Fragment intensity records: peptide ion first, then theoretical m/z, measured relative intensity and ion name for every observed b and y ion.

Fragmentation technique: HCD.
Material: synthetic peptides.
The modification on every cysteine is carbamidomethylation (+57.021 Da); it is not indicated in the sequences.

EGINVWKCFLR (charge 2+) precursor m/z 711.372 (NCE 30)
175.119 180 = y1
187.071 140 = b2
288.203 60 = y2
300.155 80 = b3
414.198 180 = b4
435.271 80 = y3
455.242 60 = y6++
504.776 40 = y7++
513.267 130 = b5
561.797 300 = y8++
595.302 390 = y4
618.340 100 = y9++
646.850 170 = y10++
699.346 40 = b6
723.397 430 = y5
909.476 1000 = y6
987.472 10 = b8
1008.545 240 = y7
1122.588 280 = y8
1134.540 20 = b9
1247.624 10 = b10

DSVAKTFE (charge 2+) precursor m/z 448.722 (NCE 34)
148.060 360 = y1
203.066 390 = b2
295.129 210 = y2
302.135 70 = b3
347.692 30 = y6++
373.172 50 = b4
396.177 180 = y3
501.267 20 = b5
524.271 370 = y4
595.309 1000 = y5
602.314 60 = b6
694.377 200 = y6
781.409 20 = y7

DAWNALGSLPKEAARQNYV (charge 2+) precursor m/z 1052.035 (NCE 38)
187.071 60 = b2
281.150 30 = y2
373.151 330 = b3
487.194 260 = b4
539.786 20 = y9++
558.231 630 = b5
588.312 90 = y10++
644.854 20 = y11++
671.315 50 = b6
679.352 100 = y5
728.336 30 = b7
750.389 90 = y6
773.423 30 = y14++
808.941 20 = y15++
815.368 20 = b8
821.426 320 = y7
865.963 10 = y16++
950.469 180 = y8
1078.564 90 = y9
1175.617 1000 = y10
1288.701 120 = y11
1375.733 90 = y12
1432.754 250 = y13
1545.838 50 = y14

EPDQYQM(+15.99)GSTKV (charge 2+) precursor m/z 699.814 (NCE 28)
118.086 56 = y1
227.103 34 = b2
246.181 697 = y2
347.229 393 = y3
434.261 259 = y4
465.223 45 = y8++
470.188 56 = b4
491.282 876 = y5
529.253 124 = y9++
586.766 112 = y10++
633.251 67 = b5
635.293 371 = y11++
638.318 944 = y6
641.274 45 = b11++
761.310 34 = b6
766.376 1000 = y7
908.345 34 = b7
929.440 888 = y8
1052.399 22 = b9
1057.498 112 = y9
1153.447 45 = b10
1172.525 180 = y10

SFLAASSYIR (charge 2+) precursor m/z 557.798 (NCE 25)
175.119 40 = y1
235.108 790 = b2
288.203 50 = y2
348.192 460 = b3
419.229 160 = b4
440.748 180 = y8++
451.266 90 = y3
490.266 70 = b5
514.282 10 = y9++
538.298 180 = y4
577.298 20 = b6
625.330 480 = y5
696.367 770 = y6
767.405 1000 = y7
880.489 640 = y8

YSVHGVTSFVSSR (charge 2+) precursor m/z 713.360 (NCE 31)
175.119 90 = y1
251.103 90 = b2
262.151 20 = y2
349.183 50 = y3
448.251 30 = y4
487.230 130 = b4
538.778 830 = y10++
539.272 480 = b10++
544.251 90 = b5
588.312 90 = y11++
595.320 60 = y5
631.828 60 = y12++
643.320 60 = b6
682.352 120 = y6
783.400 350 = y7
831.400 10 = b8
882.468 200 = y8
939.489 1000 = y9
978.468 10 = b9
1076.548 220 = y10
1077.536 130 = b10
1175.617 30 = y11

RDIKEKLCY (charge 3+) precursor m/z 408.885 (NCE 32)
182.081 470 = y1
272.135 1000 = b2
321.682 40 = b5++
342.112 110 = y2
385.219 150 = b3
385.730 70 = b6++
420.718 90 = y6++
442.272 70 = b7++
455.196 20 = y3
477.260 70 = y7++
513.314 40 = b4
522.287 80 = b8++
583.291 30 = y4
642.357 30 = b5
712.333 90 = y5
770.452 20 = b6
840.428 60 = y6

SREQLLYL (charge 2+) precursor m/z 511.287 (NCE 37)
132.102 255 = y1
244.140 36 = b2
251.124 36 = b4++
295.165 418 = y2
307.666 36 = b5++
373.183 73 = b3
501.242 455 = b4
614.326 1000 = b5
649.392 73 = y5
727.410 964 = b6
890.473 164 = b7

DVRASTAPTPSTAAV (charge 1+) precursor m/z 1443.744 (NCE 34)
215.103 100 = b2
371.204 500 = b3
442.241 130 = b4
529.273 190 = b5
545.293 1000 = y6
630.321 250 = b6
701.358 300 = b7
743.393 730 = y8
814.430 180 = y9
899.458 140 = b9
1184.591 100 = b12
1328.717 330 = y14

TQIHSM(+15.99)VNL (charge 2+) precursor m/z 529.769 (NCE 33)
132.102 310 = y1
230.114 860 = b2
246.145 350 = y2
284.148 80 = b5++
343.198 110 = b3
345.213 30 = y3
357.666 410 = b6++
407.200 160 = b7++
464.221 70 = b8++
480.257 450 = b4
567.289 390 = b5
579.281 10 = y5
714.324 1000 = b6
716.340 50 = y6
813.392 580 = b7
829.424 70 = y7
927.435 240 = b8

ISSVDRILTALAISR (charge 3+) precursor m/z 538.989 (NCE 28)
175.119 10 = y1
201.123 150 = b2
262.151 30 = y2
280.182 30 = y5++
366.224 10 = y7++
375.235 110 = y3
386.222 20 = b7++
442.764 20 = b8++
446.272 240 = y4
493.287 20 = b9++
528.806 40 = b10++
557.359 30 = y10++
559.356 130 = y5
585.348 10 = b11++
614.872 100 = y11++
630.393 90 = y6
658.352 20 = b6
664.406 90 = y12++
707.922 950 = y13++
731.441 140 = y7
751.438 1000 = y14++
771.436 60 = b7
844.525 10 = y8
884.520 30 = b8
985.568 20 = b9
1056.605 60 = b10

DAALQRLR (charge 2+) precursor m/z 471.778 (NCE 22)
175.119 90 = y1
187.071 40 = b2
258.108 70 = b3
288.203 20 = y2
371.193 20 = b4
378.746 40 = y6++
414.264 1000 = y7++
655.352 20 = b6
768.436 60 = b7

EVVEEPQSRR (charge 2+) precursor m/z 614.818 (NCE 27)
175.119 350 = y1
229.118 510 = b2
322.185 680 = y5++
328.187 220 = b3
386.707 1000 = y6++
451.228 100 = y7++
457.229 160 = b4
500.762 390 = y8++
550.296 950 = y9++
586.272 190 = b5
643.363 600 = y5
772.406 130 = y6
901.449 150 = y7
1000.517 70 = y8
1054.516 260 = b9

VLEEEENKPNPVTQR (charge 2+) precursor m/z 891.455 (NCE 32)
175.119 80 = y1
213.160 160 = b2
303.178 60 = y2
342.202 70 = b3
404.225 110 = y3
471.245 50 = b4
600.346 200 = y5
656.336 30 = y11++
714.389 60 = y6
720.857 60 = y12++
729.330 40 = b6
785.379 120 = y13++
811.442 1000 = y7
841.921 60 = y14++
843.373 30 = b7
939.537 140 = y8
1053.580 160 = y9
1182.623 140 = y10
1311.665 80 = y11
1440.708 60 = y12
1569.750 50 = y13